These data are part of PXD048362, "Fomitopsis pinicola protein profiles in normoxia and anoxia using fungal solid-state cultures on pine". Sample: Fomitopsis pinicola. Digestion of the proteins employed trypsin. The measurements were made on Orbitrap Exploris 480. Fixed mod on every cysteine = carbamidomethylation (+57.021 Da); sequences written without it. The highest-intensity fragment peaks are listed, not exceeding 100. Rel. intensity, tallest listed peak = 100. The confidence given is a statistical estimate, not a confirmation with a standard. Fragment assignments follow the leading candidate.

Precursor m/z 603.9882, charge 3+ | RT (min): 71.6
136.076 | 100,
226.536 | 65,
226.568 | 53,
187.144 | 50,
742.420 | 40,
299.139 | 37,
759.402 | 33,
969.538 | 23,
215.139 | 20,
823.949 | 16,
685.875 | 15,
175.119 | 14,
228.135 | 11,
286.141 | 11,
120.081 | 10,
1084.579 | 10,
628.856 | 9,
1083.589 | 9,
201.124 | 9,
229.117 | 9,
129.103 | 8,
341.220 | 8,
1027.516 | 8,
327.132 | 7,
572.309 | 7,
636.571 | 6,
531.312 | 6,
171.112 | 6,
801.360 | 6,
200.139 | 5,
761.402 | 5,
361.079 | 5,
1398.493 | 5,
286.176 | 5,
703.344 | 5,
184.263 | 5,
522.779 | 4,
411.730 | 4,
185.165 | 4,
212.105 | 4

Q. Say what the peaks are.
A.
m/z 136.076: Y immonium
m/z 175.119: y1
m/z 200.139: int LN-CO
m/z 201.124: int ID-CO
m/z 228.135: int LN
m/z 229.117: int ID
m/z 299.139: a2
m/z 327.132: b2
m/z 341.220: int LNL
m/z 522.779: y8²⁺
m/z 572.309: y9²⁺
m/z 628.856: y10²⁺
m/z 685.875: y11²⁺
m/z 703.344: y5
m/z 742.420: y12²⁺
m/z 801.360: y6-NH3
m/z 823.949: y13²⁺
m/z 1027.516: y8-NH3

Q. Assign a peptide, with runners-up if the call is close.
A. YYLNLVLIDEENRR
Probability correct: 99%
Alternative assignments: none

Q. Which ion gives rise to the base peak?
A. The ion at m/z 136.076 is Y immonium, corresponding to the immonium ion of tyrosine.

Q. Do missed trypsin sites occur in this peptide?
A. 1 (after R13).